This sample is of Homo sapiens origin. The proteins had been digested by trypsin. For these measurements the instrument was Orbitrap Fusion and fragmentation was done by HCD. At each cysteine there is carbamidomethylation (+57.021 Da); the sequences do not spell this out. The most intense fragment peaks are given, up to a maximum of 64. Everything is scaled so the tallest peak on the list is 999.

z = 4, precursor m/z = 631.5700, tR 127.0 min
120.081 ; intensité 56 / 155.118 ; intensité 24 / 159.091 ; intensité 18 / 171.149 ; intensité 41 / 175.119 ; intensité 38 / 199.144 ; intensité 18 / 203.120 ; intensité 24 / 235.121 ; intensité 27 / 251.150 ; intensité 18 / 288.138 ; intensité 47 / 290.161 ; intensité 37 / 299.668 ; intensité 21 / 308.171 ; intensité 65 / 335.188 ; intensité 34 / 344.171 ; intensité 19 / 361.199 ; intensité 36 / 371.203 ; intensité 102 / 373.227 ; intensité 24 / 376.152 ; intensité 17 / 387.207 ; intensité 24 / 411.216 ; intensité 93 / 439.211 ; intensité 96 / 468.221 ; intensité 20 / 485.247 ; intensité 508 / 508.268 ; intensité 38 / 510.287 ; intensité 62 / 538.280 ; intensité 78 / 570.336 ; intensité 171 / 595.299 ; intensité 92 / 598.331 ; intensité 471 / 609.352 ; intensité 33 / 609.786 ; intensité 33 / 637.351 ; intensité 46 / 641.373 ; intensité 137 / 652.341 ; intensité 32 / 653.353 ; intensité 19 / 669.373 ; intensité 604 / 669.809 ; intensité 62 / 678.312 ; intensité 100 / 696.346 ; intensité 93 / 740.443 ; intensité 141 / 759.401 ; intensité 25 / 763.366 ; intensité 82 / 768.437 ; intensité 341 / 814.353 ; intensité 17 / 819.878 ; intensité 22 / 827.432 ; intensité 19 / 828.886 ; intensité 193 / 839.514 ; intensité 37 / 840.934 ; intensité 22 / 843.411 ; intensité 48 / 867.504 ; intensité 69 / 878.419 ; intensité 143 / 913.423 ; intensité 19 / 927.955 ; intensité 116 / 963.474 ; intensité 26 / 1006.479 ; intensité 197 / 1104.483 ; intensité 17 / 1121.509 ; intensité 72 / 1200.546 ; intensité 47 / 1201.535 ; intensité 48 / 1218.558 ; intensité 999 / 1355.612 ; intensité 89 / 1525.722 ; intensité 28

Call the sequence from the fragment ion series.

Precursor m/z 631.5700, charge 4+, neutral mass 2522.251 Da.

y ions in order from the C-terminus, measured from water plus a proton (19.018):
y1 175.119: +156.101 = R
y2 361.199: +186.080 = W
y3 508.268: +147.069 = F
y4 595.299: +87.031 = S
y5 696.346: +101.047 = T
y6 843.411: +147.065 = F
y7 1006.479: +163.068 = Y
y8 1121.509: +115.030 = D
y9 1218.558: +97.049 = P
y10 1355.612: +137.054 = H
y12 1525.722: +170.110 = tentatively A + V, or G + L/I, order unknown
Gap from the last y ion to MH+: 997.54 = residues not identified by this step

Stepping through the b ions from the N-terminus, beginning from a proton (1.007):
b 371.203: +370.196 = residues not identified by this step
b 485.247: +114.044 = N
b 598.331: +113.084 = L/I
b 669.373: +71.042 = A
b 768.437: +99.064 = V
b 867.504: +99.067 = V

From b 867.504, y 1525.722 and the neutral mass: 131.04 = M

Combined: [gap 370.196]NLAVVM[gap 170.110]HPDYFTSFWR. These steps give only the mass of each gap. L = Leu or Ile.

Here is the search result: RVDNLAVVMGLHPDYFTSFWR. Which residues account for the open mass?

370.196: RVD, 370.196 by calculation
170.110: GL, 170.106 by calculation
The whole peptide comes to 2522.253 Da, against 2522.251 measured.

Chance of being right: 99%
Annotated peaks:
120.08	b2-NH3++
159.09	imm(W)
171.15	internal VV-CO
175.12	y1
199.14	internal VV
235.12	internal HP
251.15	internal LH
288.14	internal VMG
299.67	b5++
308.17	internal GLH
335.19	b6++
344.17	y2-NH3
361.20	y2
371.20	b3
376.15	internal PDY
387.21	internal VVMG
439.21	internal MGLH
468.22	b4-NH3
485.25	b4
508.27	y3
570.34	a5
595.30	y4
598.33	b5
609.79	y9++
641.37	a6
652.34	b6-NH3
653.35	b12++
669.37	b6
678.31	y10++
696.35	y5
740.44	a7
759.40	b14++
763.37	y12++
768.44	b7
819.88	y13-H2O++
828.89	y13++
839.51	a8
840.93	b15++
843.41	y6
867.50	b8
878.42	y14++
927.96	y15++
963.47	y16++
1006.48	y7
1104.48	y8-NH3
1121.51	y8
1200.55	y9-H2O
1201.54	y9-NH3
1218.56	y9
1355.61	y10
1525.72	y12